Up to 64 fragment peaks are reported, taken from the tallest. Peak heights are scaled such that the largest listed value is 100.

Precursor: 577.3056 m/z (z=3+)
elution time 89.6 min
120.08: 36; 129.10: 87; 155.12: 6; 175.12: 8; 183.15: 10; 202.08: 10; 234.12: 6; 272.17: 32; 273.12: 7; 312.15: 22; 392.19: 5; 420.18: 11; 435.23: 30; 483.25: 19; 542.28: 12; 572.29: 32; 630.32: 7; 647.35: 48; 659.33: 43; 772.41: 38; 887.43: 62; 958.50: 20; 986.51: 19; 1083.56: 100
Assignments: 175.12 [y1 +R] | 272.17 [y2 +P] | 435.23 [y3 +Y] | 572.29 [y4 +H] | 659.33 [y5 +S] | 772.41 [y6 +L] | 887.43 [y7 +D] | 986.51 [y8 +V] | 1083.56 [y9 +P] | 542.28 [y9(2+)] | 647.35 [b6] | 958.50 [b9 +PVD] | 483.25 [b5-NH3] | 630.32 [b6-NH3] | 202.08 [internal SN] | 273.12 [internal ASN] | 312.15 [internal PVD] | 420.18 [internal ASNF] | 120.08 [imm. F]
Proposed peptides:
- KVASNFPVDLSHYPR: 99%
PTMs: none
Molecular formula: C79H120N22O22
Theoretical neutral mass: 1728.8948 Da
Backbone bonds with an ion: 9 of 14
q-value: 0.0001
Stretches of unproven order: K1-F6

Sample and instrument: Peptides were generated by digestion with trypsin. The instrument in this experiment was Q Exactive Plus.